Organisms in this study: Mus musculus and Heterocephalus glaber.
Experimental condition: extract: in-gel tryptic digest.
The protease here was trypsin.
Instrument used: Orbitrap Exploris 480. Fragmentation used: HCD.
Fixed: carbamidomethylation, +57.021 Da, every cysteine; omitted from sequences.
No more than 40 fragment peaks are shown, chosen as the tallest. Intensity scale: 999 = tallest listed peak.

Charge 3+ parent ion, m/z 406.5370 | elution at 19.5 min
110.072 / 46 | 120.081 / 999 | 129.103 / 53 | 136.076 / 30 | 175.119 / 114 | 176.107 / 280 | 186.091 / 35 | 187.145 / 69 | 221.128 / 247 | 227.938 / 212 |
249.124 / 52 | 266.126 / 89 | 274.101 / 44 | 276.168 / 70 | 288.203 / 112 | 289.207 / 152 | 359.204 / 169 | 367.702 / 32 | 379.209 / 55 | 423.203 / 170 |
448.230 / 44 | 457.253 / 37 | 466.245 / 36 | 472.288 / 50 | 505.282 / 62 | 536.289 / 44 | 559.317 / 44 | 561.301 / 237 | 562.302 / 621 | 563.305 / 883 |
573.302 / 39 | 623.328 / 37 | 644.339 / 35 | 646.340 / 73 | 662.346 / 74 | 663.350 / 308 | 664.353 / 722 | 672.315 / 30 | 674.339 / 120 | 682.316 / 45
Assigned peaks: 110.07 -> H immonium, 175.12 -> y1, 266.13 -> b3, 276.17 -> y2, 359.20 -> y3-CH4SO, 379.21 -> b4, 423.20 -> y3, 448.23 -> b5-H2O, 466.25 -> b5, 472.29 -> y4-CH4SO, 536.29 -> y4, 682.32 -> b7
Leading candidate: AGHLSESLM[Oxidation]TR
Confidence in the match: probable
Lower-ranked matches: nothing close
Bond coverage: 7 of 10
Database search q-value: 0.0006
Taxon: Heterocephalus glaber
Order not shown by the fragments: A1-H3, E6-S7